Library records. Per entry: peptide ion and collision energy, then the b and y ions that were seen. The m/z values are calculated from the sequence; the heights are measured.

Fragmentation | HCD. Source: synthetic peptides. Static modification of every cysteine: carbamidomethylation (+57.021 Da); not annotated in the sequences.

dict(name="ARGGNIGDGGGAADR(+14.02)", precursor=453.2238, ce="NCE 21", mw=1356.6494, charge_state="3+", ions={189.135: (8, "y1"), 223.622: (9, "y4++"), 228.146: (2, "b2"), 252.132: (14, "y5++"), 280.643: (13, "y6++"), 285.167: (16, "b3"), 304.162: (16, "y2"), 309.154: (26, "y7++"), 313.672: (14, "b7++"), 366.667: (14, "y8++"), 371.186: (29, "b8++"), 375.199: (100, "y3"), 395.178: (10, "y9++"), 399.696: (20, "b9++"), 428.207: (16, "b10++"), 446.236: (42, "y4"), 451.720: (4, "y10++"), 456.231: (54, "b5"), 456.718: (16, "b11++"), 492.236: (8, "b12++"), 503.257: (79, "y5"), 560.279: (53, "y6"), 569.315: (44, "b6"), 617.300: (56, "y7"), 626.337: (33, "b7"), 732.327: (41, "y8"), 741.364: (35, "b8"), 789.349: (19, "y9"), 798.385: (11, "b9"), 855.407: (6, "b10"), 912.428: (6, "b11")})

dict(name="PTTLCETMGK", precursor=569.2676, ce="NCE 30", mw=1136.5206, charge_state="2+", ions={147.113: (30, "y1"), 199.108: (43, "b2"), 204.134: (22, "y2"), 300.155: (8, "b3"), 335.175: (11, "y3"), 413.239: (3, "b4"), 419.694: (2, "y7++"), 436.222: (19, "y4"), 565.265: (13, "y5"), 725.296: (51, "y6"), 803.360: (3, "b7"), 838.380: (39, "y7"), 939.427: (100, "y8"), 1040.475: (79, "y9")})

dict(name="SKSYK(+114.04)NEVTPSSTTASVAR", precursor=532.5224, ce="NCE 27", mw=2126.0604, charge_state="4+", ions={175.119: (6, "y1"), 216.134: (12, "b2"), 216.632: (5, "y4++"), 246.156: (17, "y2"), 252.150: (6, "y5++"), 302.674: (8, "y6++"), 303.166: (4, "b3"), 345.224: (23, "y3"), 353.198: (1, "y7++"), 354.687: (7, "b5++"), 411.709: (5, "b6++"), 432.257: (100, "y4"), 445.889: (2, "b11+++"), 466.230: (7, "b4"), 476.230: (13, "b7++"), 488.757: (12, "y10++"), 503.294: (85, "y5"), 525.764: (15, "b8++"), 539.280: (6, "y11++"), 576.288: (21, "b9++"), 604.341: (46, "y6"), 624.815: (3, "b10++"), 668.331: (13, "b11++"), 705.389: (7, "y7"), 708.367: (9, "b5"), 711.847: (11, "b12++"), 762.370: (9, "b13++"), 792.421: (5, "y8"), 812.894: (8, "b14++"), 822.410: (4, "b6"), 831.426: (8, "y15++"), 879.453: (3, "y9"), 951.453: (8, "b7"), 976.506: (3, "y10"), 1050.521: (8, "b8"), 1151.569: (14, "b9")})

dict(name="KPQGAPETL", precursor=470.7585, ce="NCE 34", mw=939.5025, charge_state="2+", ions={132.102: (98, "y1"), 226.155: (20, "b2"), 233.150: (93, "y2"), 241.640: (3, "b5++"), 290.166: (13, "b6++"), 354.214: (13, "b3"), 354.687: (6, "b7++"), 405.211: (43, "b8++"), 411.235: (4, "b4"), 459.245: (10, "y4"), 482.272: (90, "b5"), 530.282: (2, "y5"), 579.325: (6, "b6"), 708.367: (100, "b7"), 809.415: (38, "b8")})

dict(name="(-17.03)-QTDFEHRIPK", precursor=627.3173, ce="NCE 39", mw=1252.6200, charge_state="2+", ions={147.113: (38, "y1"), 213.087: (7, "b2"), 244.166: (100, "y2"), 325.708: (18, "y5++"), 328.114: (14, "b3"), 357.250: (7, "y3"), 390.230: (10, "y6++"), 449.196: (39, "b7++"), 463.764: (9, "y7++"), 475.182: (8, "b4"), 505.738: (3, "b8++"), 513.351: (32, "y4"), 521.277: (3, "y8++"), 554.265: (2, "b9++"), 604.225: (1, "b5"), 650.410: (58, "y5"), 741.284: (14, "b6"), 779.452: (22, "y6"), 897.385: (58, "b7"), 926.521: (6, "y7"), 1010.469: (8, "b8"), 1041.548: (2, "y8")})

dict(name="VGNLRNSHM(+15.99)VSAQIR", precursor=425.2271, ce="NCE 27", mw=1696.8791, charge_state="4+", ions={157.097: (2, "b2"), 175.119: (3, "y1"), 288.203: (3, "y2"), 342.503: (3, "b9+++"), 410.721: (2, "y7++"), 416.262: (4, "y3"), 439.733: (3, "b8++"), 479.250: (1, "y8++"), 487.299: (7, "y4"), 513.251: (9, "b9++"), 514.604: (8, "y13+++"), 533.611: (100, "y14+++"), 562.785: (2, "b10++"), 574.331: (21, "y5"), 606.301: (1, "b11++"), 673.399: (12, "y6"), 820.435: (3, "y7")})

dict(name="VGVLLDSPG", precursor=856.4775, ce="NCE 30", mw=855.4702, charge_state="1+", ions={157.097: (9, "b2"), 173.092: (52, "y2"), 256.166: (100, "b3"), 260.124: (28, "y3"), 369.250: (72, "b4"), 375.151: (3, "y4"), 482.334: (24, "b5"), 488.235: (7, "y5"), 597.361: (21, "b6"), 601.319: (5, "y6"), 684.393: (20, "b7"), 700.388: (2, "y7")})

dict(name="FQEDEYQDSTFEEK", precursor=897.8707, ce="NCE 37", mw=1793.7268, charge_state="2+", ions={147.113: (36, "y1"), 276.134: (100, "b2"), 276.155: (20, "y2"), 405.198: (37, "y3"), 520.204: (4, "b4"), 552.266: (79, "y4"), 653.314: (43, "y5"), 740.346: (70, "y6"), 855.373: (54, "y7"), 983.432: (20, "y8"), 1146.495: (27, "y9"), 1275.538: (4, "y10"), 1390.543: (11, "b11"), 1519.586: (11, "b12")})

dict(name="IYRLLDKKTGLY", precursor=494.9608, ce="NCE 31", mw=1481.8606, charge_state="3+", ions={182.081: (100, "y1"), 273.674: (3, "b4++"), 277.155: (3, "b2"), 295.165: (7, "y2"), 355.216: (12, "y6++"), 387.729: (3, "b6++"), 412.729: (3, "y7++"), 433.256: (10, "b3"), 469.271: (2, "y8++"), 515.824: (12, "b8++"), 546.340: (12, "b4"), 566.348: (5, "b9++"), 581.329: (13, "y5"), 594.859: (55, "b10++"), 603.864: (18, "y10++"), 651.401: (83, "b11++"), 659.424: (8, "b5"), 685.396: (90, "y11++"), 709.424: (8, "y6"), 774.451: (28, "b6"), 824.451: (8, "y7"), 902.546: (7, "b7"), 1030.641: (2, "b8")})

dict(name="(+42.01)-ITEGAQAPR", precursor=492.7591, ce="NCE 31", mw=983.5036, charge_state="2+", ions={175.119: (19, "y1"), 257.150: (10, "b2"), 271.656: (1, "y5++"), 272.172: (18, "y2"), 300.167: (1, "y6++"), 343.209: (19, "y3"), 386.192: (3, "b3"), 415.212: (7, "y8++"), 443.214: (7, "b4"), 471.267: (20, "y4"), 514.251: (3, "b5"), 542.305: (12, "y5"), 599.326: (100, "y6"), 728.369: (23, "y7"), 829.416: (20, "y8")})

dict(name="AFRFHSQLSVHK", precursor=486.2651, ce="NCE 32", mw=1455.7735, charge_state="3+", ions={147.113: (100, "y1"), 284.172: (79, "y2"), 330.174: (38, "b5++"), 373.690: (35, "b6++"), 375.214: (23, "b3"), 383.240: (6, "y3"), 399.727: (8, "y7++"), 437.720: (67, "b7++"), 470.272: (35, "y4"), 494.262: (27, "b8++"), 522.282: (12, "b4"), 537.778: (45, "b9++"), 583.356: (46, "y5"), 587.312: (11, "b10++"), 619.841: (10, "y10++"), 655.841: (20, "b11++"), 659.341: (70, "b5"), 711.415: (7, "y6"), 746.373: (18, "b6"), 798.447: (22, "y7"), 874.432: (15, "b7"), 1074.548: (14, "b9"), 1173.616: (37, "b10")})